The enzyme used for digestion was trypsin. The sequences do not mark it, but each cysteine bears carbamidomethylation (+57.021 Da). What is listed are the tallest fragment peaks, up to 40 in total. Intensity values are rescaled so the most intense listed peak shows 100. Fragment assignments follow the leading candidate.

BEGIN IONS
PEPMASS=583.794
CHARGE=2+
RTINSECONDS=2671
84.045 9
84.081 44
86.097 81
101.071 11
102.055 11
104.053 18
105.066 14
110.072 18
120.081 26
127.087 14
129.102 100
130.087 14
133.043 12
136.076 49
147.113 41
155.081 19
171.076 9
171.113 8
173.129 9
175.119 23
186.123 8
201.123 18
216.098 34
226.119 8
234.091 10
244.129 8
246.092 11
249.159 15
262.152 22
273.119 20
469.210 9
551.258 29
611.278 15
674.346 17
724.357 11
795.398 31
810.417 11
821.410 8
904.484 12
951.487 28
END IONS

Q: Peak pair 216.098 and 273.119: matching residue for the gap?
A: Taking the difference yields 57.021, in agreement with glycine (G), residue mass 57.021.

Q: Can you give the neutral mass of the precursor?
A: That works out to 1165.573 Da: (m/z − 1.00728) × 2.

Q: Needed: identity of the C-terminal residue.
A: R, arginine.

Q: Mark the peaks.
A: y(1) = 175.119, y(2) = 262.152, y(5) = 611.278, y(6) = 724.357, y(7) = 795.398, y(9) = 951.487, b(2) = 216.098, b(3) = 273.119, imm Q-17 = 84.045, imm L/I = 86.097, imm Q = 101.071, imm Y = 136.076

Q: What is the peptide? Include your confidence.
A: SQGVAIAYDSR [0.99]

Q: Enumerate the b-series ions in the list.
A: b2 and b3.